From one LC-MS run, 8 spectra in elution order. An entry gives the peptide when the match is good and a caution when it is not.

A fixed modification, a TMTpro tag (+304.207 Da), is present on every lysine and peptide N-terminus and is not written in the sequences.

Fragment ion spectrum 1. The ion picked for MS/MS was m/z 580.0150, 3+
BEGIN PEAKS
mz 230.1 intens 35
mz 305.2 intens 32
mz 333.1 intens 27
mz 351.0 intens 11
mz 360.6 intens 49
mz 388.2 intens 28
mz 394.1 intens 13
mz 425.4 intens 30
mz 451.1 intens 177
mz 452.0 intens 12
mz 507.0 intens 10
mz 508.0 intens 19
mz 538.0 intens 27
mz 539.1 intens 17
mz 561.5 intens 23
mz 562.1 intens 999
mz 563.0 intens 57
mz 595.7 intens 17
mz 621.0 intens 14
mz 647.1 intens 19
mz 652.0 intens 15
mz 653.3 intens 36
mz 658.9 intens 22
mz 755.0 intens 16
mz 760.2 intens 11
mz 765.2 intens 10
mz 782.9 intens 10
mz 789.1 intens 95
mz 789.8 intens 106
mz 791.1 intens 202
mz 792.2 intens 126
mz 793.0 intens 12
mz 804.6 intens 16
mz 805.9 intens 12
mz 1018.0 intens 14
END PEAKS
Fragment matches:
360.6 → y(3)++
425.4 → y(4)++
451.1 → y(1)
452.0 → y(1) isotope
Leading candidate: NEVLEELRK, high, 85%; none of these, very low, 15%
Theoretical neutral mass: 1737.0282 Da; Bonds covered: 3 of 8

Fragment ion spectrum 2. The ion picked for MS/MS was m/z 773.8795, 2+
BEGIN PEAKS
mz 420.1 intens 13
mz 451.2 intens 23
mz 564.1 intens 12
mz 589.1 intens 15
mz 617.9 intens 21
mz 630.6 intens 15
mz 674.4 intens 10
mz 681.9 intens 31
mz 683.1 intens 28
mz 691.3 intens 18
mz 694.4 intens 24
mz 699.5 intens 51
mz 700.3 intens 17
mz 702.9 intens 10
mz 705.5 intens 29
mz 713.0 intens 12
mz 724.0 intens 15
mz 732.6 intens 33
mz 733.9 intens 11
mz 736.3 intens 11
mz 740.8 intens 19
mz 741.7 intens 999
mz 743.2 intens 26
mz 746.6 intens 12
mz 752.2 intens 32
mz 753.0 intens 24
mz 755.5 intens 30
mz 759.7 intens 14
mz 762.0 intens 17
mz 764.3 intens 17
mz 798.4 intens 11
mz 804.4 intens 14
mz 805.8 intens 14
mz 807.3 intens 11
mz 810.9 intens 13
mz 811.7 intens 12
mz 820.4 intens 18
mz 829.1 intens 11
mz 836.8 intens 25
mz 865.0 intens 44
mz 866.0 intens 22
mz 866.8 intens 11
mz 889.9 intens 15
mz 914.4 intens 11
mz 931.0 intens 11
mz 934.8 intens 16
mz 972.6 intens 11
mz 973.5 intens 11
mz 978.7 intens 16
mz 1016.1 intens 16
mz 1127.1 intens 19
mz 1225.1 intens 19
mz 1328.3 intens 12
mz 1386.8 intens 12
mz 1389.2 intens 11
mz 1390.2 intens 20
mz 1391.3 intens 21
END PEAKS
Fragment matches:
681.9 → b(3)
865.0 → y(7)
866.0 → y(7) isotope
Leading candidate: DM(ox)DEFGPIFR, very low, 30%; none of these, moderate, 70%

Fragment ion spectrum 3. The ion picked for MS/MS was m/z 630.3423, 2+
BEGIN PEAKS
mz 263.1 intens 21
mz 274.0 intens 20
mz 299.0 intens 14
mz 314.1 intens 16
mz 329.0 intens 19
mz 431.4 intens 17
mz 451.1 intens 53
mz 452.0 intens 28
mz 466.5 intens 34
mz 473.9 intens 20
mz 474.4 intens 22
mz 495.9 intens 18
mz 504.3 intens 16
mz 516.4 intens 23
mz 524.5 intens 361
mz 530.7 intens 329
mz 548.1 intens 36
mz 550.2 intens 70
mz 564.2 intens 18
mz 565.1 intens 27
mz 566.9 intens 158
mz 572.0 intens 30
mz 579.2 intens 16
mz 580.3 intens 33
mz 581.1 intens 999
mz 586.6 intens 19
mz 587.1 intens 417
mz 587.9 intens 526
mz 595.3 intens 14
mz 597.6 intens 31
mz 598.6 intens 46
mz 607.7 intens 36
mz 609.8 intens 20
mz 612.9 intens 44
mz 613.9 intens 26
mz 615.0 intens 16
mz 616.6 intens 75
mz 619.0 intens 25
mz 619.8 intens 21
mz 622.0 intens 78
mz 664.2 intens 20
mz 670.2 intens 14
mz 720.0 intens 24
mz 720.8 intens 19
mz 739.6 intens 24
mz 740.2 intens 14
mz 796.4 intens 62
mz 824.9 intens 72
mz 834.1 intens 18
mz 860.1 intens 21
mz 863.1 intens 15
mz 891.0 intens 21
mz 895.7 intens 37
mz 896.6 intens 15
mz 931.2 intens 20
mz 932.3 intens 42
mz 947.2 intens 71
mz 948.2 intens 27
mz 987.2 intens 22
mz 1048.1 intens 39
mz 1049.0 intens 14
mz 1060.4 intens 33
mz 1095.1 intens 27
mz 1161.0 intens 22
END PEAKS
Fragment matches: no assignments
Leading candidate: unknown

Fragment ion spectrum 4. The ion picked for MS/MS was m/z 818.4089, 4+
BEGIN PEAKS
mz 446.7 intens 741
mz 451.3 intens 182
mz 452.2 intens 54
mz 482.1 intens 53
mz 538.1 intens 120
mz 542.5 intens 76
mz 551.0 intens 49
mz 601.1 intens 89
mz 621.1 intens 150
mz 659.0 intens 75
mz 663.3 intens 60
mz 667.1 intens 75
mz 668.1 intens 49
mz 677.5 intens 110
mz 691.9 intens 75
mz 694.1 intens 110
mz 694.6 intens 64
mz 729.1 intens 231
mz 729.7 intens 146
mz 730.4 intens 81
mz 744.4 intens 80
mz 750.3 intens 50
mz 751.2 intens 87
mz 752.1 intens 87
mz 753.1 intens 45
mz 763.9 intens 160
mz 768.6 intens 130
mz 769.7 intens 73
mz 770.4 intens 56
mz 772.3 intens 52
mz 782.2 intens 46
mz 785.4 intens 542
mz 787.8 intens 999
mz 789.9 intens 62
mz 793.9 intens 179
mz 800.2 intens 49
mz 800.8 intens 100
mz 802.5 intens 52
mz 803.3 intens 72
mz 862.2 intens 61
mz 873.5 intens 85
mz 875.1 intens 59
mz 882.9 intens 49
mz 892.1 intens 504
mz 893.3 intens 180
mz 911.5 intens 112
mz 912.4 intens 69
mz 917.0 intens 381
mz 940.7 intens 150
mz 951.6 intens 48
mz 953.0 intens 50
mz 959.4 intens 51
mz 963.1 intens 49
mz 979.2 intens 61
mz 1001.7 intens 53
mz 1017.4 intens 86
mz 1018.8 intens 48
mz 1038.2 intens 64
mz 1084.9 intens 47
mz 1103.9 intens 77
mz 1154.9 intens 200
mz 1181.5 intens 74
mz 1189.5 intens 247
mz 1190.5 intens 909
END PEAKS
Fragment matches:
446.7 → y(5)++
451.3 → y(1)
538.1 → y(2)
601.1 → b(8)++
667.1 → y(3)
694.1 → b(10)++
752.1 → b(11)++
803.3 → b(4)
873.5 → b(13)++
892.1 → y(5)
893.3 → y(5) isotope
1084.9 → y(17)++
1103.9 → b(17)++
1154.9 → b(18)++
1190.5 → b(19)++
Leading candidate: FHDVVSLVDADDETETETAPQESK, high, 95%
Theoretical neutral mass: 3269.6073 Da; Bonds covered: 12 of 23

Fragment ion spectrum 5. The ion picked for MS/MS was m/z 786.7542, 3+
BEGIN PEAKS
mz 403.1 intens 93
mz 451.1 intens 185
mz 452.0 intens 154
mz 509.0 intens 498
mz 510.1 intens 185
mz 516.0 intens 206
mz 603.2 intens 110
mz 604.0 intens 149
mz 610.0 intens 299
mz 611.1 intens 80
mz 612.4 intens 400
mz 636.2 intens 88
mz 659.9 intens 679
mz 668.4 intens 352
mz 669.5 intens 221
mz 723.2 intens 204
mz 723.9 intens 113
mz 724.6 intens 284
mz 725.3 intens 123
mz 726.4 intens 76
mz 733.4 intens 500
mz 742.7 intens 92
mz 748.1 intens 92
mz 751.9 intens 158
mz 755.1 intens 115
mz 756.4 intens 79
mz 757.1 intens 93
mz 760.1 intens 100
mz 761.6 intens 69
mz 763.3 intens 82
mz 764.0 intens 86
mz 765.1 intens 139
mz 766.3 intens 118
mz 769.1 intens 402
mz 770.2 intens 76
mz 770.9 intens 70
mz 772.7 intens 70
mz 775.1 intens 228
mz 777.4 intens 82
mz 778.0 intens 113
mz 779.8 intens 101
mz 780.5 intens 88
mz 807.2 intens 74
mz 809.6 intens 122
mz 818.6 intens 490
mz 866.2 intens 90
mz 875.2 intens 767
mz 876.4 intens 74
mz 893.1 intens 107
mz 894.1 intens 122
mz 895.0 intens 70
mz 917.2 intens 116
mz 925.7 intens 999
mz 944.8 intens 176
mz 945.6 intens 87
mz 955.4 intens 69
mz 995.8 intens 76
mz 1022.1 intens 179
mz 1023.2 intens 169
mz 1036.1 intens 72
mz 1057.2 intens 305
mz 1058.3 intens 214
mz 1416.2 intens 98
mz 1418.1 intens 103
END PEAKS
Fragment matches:
509.0 → y(4)
510.1 → y(4) isotope
603.2 → b(9)-H2O++
604.0 → b(3)
610.0 → y(5)
611.1 → y(5) isotope
612.4 → b(9)++
659.9 → b(10)-H2O++
668.4 → b(10)++
723.2 → y(6)
733.4 → b(11)++
818.6 → b(13)++
875.2 → b(14)++
893.1 → y(8)
925.7 → b(15)++
944.8 → b(16)-H2O++
1022.1 → y(9)
Leading candidate: VTVSTDTNTIEIGITGYNR, very high, 99%
Theoretical neutral mass: 2357.2399 Da; Bonds covered: 7 of 18

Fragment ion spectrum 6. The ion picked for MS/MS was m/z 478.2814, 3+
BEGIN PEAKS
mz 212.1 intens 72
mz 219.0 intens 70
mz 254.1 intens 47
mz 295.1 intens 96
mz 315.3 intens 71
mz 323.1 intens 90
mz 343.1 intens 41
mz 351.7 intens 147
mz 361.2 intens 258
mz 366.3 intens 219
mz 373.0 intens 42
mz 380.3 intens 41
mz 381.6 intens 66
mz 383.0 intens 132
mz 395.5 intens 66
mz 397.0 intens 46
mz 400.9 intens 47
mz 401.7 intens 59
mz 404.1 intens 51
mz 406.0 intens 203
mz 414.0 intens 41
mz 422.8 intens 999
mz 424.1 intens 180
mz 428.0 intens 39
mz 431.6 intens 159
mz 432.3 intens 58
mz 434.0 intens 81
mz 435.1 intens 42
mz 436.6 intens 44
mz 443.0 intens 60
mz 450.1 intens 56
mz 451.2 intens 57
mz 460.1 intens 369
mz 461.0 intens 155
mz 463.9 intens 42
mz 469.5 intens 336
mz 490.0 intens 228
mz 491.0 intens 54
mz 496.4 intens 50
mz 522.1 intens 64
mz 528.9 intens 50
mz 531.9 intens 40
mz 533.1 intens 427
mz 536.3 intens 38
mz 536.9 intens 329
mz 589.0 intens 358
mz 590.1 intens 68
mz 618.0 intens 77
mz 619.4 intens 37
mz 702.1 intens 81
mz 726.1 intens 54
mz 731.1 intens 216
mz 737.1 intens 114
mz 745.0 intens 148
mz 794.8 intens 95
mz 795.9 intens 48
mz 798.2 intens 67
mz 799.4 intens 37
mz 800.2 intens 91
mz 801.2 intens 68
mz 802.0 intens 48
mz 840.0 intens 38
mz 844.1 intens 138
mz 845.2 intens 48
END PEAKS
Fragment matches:
295.1 → y(5)++
351.7 → y(6)++
422.8 → b(5)++
490.0 → y(4)
491.0 → y(4) isotope
536.9 → b(7)++
589.0 → y(5)
618.0 → b(3)
702.1 → y(6)
731.1 → b(4)
844.1 → b(5)
845.2 → b(5) isotope
Leading candidate: LEALLVEGER, moderate, 70%; none of these, very low, 30%

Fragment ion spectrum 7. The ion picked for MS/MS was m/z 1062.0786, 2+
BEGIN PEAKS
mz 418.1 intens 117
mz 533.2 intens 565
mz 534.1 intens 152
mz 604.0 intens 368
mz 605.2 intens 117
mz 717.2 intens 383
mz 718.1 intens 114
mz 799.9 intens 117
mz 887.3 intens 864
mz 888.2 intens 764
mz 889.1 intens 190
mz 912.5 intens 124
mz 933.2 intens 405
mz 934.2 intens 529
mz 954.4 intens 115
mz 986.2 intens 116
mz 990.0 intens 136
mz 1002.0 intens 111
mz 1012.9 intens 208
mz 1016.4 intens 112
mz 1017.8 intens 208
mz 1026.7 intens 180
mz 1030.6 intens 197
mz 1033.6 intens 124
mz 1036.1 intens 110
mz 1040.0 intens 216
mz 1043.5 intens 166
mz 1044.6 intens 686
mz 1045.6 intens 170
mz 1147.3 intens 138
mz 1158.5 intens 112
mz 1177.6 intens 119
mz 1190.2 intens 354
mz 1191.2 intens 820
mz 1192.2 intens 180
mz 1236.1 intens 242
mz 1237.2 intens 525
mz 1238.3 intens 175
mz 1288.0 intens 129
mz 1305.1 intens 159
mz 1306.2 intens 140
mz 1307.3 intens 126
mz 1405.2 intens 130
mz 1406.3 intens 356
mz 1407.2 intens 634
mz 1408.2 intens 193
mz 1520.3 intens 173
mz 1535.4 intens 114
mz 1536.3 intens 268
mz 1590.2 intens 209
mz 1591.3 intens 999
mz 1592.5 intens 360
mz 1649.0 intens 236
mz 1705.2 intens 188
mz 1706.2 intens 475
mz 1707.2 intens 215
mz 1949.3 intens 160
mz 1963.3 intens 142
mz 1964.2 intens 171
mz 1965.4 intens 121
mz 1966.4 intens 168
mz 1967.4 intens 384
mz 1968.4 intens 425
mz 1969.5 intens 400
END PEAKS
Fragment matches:
418.1 → b(1)
533.2 → b(2)
534.1 → b(2) isotope
604.0 → b(3)
605.2 → b(3) isotope
717.2 → b(4)
718.1 → b(4) isotope
887.3 → y(8)
933.2 → b(6)
1016.4 → b(7)-H2O
1190.2 → y(11)
1236.1 → b(9)
1406.3 → y(13)
1535.4 → b(12)
Leading candidate: IDAITDTSDSVLLTQAR, high, 95%
Theoretical neutral mass: 2122.1442 Da; Bonds covered: 7 of 16

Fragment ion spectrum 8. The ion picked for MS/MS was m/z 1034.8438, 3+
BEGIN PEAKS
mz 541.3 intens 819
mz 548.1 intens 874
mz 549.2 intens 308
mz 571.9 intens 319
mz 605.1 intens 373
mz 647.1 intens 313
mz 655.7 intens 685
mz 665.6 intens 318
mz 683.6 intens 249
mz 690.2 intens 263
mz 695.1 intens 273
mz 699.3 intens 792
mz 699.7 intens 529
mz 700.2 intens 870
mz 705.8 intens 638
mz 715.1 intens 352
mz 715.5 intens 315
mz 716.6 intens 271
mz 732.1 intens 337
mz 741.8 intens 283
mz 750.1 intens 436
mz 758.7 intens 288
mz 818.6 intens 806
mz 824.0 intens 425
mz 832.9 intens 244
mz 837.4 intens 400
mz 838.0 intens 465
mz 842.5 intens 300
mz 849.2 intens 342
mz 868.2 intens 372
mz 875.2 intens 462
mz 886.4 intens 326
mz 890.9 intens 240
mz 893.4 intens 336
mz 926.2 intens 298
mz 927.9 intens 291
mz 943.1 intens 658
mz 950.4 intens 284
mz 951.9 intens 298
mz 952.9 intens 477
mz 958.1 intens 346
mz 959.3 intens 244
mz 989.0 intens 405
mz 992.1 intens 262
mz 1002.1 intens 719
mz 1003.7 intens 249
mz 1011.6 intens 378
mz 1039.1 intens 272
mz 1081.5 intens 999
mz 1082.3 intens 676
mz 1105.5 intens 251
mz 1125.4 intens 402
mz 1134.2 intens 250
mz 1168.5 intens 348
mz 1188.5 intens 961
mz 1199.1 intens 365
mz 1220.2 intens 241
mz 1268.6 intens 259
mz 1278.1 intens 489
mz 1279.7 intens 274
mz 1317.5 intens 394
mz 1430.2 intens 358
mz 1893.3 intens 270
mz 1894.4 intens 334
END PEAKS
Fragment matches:
541.3 → y(7)++
548.1 → y(2)
549.2 → y(2) isotope
758.7 → b(10)++
837.4 → y(5)
958.1 → y(14)++
1011.6 → b(14)++
1081.5 → y(7)
1188.5 → b(7)
1278.1 → b(19)++
Leading candidate: DYYQNTVQLSFDDQPFSDSPK, high, 90%
Theoretical neutral mass: 3101.5115 Da; Bonds covered: 5 of 20

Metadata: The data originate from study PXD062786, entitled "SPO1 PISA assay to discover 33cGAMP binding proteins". The sample is from Bacillus phage SPO1. The study asks which proteins in Bacillus phage SPO1-infected cell lysate bind the bacterial immune signal 3′3′-cGAMP, as part of discovering the anti-CBASS protein Acb4. Lysates were incubated with buffer, 3′3′-cGAMP or 3′3′-cGG, heated across a temperature gradient, and the soluble proteins were compared by TMT-multiplexed proteome integral solubility alteration (PISA) proteomics. Experimental condition: material: phage-infected cell lysate; extract: soluble protein after heat treatment (PISA); multiplexed conditions: buffer control, 3′3′-cGAMP 200 µM, 3′3′-cGG 200 µM; heat gradient 48–58 °C. Protease: trypsin. Peptides were fragmented with CID and the spectra were recorded on Orbitrap Eclipse. Expect fragment mass errors of up to 0.5 m/z.